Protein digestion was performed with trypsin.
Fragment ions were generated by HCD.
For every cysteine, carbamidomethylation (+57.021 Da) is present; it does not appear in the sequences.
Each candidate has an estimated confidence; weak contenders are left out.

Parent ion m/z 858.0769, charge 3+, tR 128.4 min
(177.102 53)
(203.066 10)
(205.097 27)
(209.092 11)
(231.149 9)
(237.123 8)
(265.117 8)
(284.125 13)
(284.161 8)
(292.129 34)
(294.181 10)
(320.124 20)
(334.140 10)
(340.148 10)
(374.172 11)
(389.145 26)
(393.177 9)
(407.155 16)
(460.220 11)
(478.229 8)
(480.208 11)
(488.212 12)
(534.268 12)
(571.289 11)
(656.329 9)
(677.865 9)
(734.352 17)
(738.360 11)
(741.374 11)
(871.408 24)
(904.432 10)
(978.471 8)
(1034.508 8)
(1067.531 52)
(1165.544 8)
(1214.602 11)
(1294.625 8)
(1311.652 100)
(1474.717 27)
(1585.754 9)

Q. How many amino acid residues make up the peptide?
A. Residue count: 21.

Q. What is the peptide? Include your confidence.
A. GFDSVLSTYQYPFPVHYYNFK (99%)

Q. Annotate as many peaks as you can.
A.
m/z 177.102: a2
m/z 203.066: internal-DS
m/z 205.097: b2
m/z 237.123: internal-TY-CO
m/z 265.117: internal-TY
m/z 292.129: a3
m/z 294.181: y2
m/z 320.124: b3
m/z 389.145: b4-H2O
m/z 393.177: internal-TYQ
m/z 407.155: b4
m/z 480.208: internal-STYQ
m/z 488.212: b5-H2O
m/z 534.268: y8²⁺
m/z 571.289: y4
m/z 656.329: y10²⁺
m/z 734.352: y5
m/z 741.374: internal-PFPVHY
m/z 871.408: y6
m/z 1067.531: y8
m/z 1214.602: y9
m/z 1294.625: y10-NH3
m/z 1311.652: y10
m/z 1474.717: y11
m/z 1585.754: y12-NH3

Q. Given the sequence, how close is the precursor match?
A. We calculate m/z 858.0776, so the error is -0.9 ppm.